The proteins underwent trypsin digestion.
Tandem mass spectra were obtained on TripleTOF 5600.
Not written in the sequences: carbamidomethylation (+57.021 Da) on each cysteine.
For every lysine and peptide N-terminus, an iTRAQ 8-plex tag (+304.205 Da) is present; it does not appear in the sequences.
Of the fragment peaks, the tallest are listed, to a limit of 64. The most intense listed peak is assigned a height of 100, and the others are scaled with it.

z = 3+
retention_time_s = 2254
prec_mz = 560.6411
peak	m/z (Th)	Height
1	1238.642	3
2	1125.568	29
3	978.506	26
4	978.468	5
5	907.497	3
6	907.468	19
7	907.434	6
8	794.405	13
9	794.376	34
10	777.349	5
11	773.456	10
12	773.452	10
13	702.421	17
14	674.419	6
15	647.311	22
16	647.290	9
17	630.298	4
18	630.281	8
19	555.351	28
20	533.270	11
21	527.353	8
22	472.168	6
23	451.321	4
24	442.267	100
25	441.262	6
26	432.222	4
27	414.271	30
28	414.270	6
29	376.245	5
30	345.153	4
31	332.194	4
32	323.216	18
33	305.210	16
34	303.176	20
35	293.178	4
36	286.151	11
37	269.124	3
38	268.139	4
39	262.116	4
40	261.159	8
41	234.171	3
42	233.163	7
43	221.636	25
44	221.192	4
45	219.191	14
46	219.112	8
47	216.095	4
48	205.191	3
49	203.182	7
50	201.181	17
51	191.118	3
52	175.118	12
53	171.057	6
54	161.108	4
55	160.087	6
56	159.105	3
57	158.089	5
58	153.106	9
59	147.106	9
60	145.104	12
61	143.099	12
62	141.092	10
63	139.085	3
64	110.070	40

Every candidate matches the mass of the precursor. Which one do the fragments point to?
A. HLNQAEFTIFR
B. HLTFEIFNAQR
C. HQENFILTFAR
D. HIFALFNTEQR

HIFALFNTEQR, labeled D. Matched fragment ions of the b and y series: 6 for A, 7 for B, 4 for C and 15 for D.

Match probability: 0.99
Peak labels: [(175.118, "y1+"), (303.176, "y2+"), (432.222, "y3+"), (533.270, "y4+"), (647.311, "y5+"), (794.376, "y6+"), (907.468, "y7+"), (978.506, "y8+"), (1125.568, "y9+"), (1238.642, "y10+"), (442.267, "b1+"), (221.636, "b1++"), (555.351, "b2+"), (702.421, "b3+"), (773.456, "b4+"), (286.151, "y2-NH3+"), (630.281, "y5-NH3+"), (777.349, "y6-NH3+"), (414.271, "a1+"), (527.353, "a2+"), (674.419, "a3+"), (191.118, "internal FA-CO"), (219.112, "internal FA"), (233.163, "internal IF-CO"), (261.159, "internal IF"), (262.116, "internal FN"), (332.194, "internal IFA"), (110.070, "immonium H"), (305.210, "whole tag")]